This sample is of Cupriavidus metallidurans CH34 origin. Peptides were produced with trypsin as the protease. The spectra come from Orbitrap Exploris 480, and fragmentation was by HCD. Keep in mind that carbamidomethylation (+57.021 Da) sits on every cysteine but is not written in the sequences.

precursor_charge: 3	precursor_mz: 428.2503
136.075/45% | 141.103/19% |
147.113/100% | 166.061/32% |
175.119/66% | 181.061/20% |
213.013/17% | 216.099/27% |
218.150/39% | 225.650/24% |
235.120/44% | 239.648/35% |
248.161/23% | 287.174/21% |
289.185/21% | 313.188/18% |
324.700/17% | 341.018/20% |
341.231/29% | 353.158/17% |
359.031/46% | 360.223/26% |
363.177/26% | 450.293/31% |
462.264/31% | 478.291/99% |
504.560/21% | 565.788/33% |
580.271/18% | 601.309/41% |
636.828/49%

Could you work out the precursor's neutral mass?
1281.729 Da, found by subtracting 1.00728 from the m/z and multiplying the difference by 3.

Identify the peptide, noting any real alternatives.
RIAHVAFQAAAK
Match probability: 0.99

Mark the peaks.
m/z 147.113: y1
m/z 478.291: b4
m/z 218.150: y2
m/z 239.648: b4++
m/z 450.293: a4
m/z 462.264: b8++
m/z 341.231: b3
m/z 360.223: y4
m/z 289.185: y3
m/z 324.700: b6++

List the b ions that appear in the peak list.
b3, b4, b6 and b8.

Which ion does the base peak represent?
The annotation at m/z 147.113 is y1, which stands for the last residue (K), charge 1+.

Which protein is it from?
3-isopropylmalate dehydrogenase (leuB, Q1LKH7), residues 169 to 180.